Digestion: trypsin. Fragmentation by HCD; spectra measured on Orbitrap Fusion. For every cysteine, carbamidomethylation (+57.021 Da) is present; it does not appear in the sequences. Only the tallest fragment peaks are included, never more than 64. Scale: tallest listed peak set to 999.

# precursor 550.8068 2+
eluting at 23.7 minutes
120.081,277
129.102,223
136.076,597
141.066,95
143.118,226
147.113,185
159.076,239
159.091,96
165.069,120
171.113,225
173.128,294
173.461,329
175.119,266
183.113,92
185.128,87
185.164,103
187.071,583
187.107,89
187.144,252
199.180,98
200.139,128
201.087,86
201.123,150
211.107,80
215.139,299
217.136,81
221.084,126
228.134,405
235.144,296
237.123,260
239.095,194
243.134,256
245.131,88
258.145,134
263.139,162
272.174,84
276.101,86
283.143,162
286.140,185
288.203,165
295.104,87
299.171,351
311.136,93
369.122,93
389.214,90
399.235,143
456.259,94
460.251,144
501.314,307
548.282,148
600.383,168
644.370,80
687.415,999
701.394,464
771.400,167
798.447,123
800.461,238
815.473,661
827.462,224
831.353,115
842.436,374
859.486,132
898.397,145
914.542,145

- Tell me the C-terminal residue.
  Arginine, symbol R.

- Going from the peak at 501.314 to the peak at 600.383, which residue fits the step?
  They sit 99.069 apart, and that matches valine (V) (residue mass 99.068).

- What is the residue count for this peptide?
  Residue count: 10.

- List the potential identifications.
  1. GEVQSVNVLR: high

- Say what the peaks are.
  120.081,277 [unknown]
129.102,223 [unknown]
136.076,597 [unknown]
141.066,95 [unknown]
143.118,226 [unknown]
147.113,185 [unknown]
159.076,239 [a2]
159.091,96 [unknown]
165.069,120 [unknown]
171.113,225 [unknown]
173.128,294 [unknown]
173.461,329 [unknown]
175.119,266 [y1]
183.113,92 [unknown]
185.128,87 [unknown]
185.164,103 [unknown]
187.071,583 [b2]
187.107,89 [unknown]
187.144,252 [unknown]
199.180,98 [unknown]
200.139,128 [unknown]
201.087,86 [unknown]
201.123,150 [unknown]
211.107,80 [unknown]
215.139,299 [unknown]
217.136,81 [unknown]
221.084,126 [unknown]
228.134,405 [unknown]
235.144,296 [unknown]
237.123,260 [unknown]
239.095,194 [unknown]
243.134,256 [unknown]
245.131,88 [unknown]
258.145,134 [a3]
263.139,162 [unknown]
272.174,84 [unknown]
276.101,86 [unknown]
283.143,162 [unknown]
286.140,185 [b3]
288.203,165 [y2]
295.104,87 [unknown]
299.171,351 [unknown]
311.136,93 [unknown]
369.122,93 [unknown]
389.214,90 [unknown]
399.235,143 [y7-H2O 2+]
456.259,94 [unknown]
460.251,144 [unknown]
501.314,307 [y4]
548.282,148 [unknown]
600.383,168 [y5]
644.370,80 [unknown]
687.415,999 [y6]
701.394,464 [unknown]
771.400,167 [unknown]
798.447,123 [y7-NH3]
800.461,238 [unknown]
815.473,661 [y7]
827.462,224 [unknown]
831.353,115 [unknown]
842.436,374 [unknown]
859.486,132 [unknown]
898.397,145 [unknown]
914.542,145 [y8]

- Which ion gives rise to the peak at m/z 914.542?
  m/z 914.542 is y8: the last 8 residues (VQSVNVLR), charge 1+.

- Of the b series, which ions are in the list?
  b2 and b3.

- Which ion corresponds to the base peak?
  m/z 687.415 is identified as y6, representing the last 6 residues (SVNVLR), charge 1+.